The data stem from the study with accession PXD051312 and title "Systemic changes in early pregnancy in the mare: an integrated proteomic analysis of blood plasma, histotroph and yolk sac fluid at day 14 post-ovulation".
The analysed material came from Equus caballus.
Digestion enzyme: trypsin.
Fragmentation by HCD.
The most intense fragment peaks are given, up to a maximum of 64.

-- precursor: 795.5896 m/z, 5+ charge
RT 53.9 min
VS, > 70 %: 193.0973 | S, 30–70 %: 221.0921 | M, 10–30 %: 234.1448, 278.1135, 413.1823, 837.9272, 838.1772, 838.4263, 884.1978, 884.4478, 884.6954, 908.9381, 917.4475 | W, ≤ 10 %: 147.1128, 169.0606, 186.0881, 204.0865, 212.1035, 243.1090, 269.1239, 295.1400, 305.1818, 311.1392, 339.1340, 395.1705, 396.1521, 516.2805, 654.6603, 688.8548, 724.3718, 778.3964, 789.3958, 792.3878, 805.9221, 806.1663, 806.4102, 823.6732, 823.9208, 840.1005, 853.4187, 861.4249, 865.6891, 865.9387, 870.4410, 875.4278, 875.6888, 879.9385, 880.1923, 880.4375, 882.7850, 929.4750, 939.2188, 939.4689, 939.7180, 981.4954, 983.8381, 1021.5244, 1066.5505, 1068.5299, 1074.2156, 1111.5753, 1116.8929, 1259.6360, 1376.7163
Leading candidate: GYGYGQGAGTLSTDKGESLGIKQEEAPGHRPTTNPNASK (confidence 0.99)
PTMs: none | Chemical formula: C168H265N51O61 | Share of listed intensity explained: 57% | Bonds covered: 19 of 38 | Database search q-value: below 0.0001 | Protein: Cysteine and glycine-rich protein 1 (CSRP1, A0A9L0SM87) | Position in protein: 97-135 | Species: Equus caballus | Observed mass: 3972.912 Da
Interpreted peaks: y1 (147.11), internal GQ (186.09), a2 (193.10), internal NP (212.10), b2 (221.09), y2 (234.14), internal GQG (243.11), b3 (278.11), y3 (305.18), y5 (516.28), y18^3 (654.66), y13^2 (688.85), y14^2 (724.37), y24^3 (840.10), y16^2 (853.42), y25^3 (882.79), y17-NH3^2 (908.94), y17^2 (917.45), y9 (929.48), y18^2 (981.50), y28^3 (983.84), y29^3 (1021.52), y20^2 (1066.55), y10-NH3 (1068.53), y31^3 (1074.22), y33^3 (1116.89), y24^2 (1259.64), y13 (1376.72)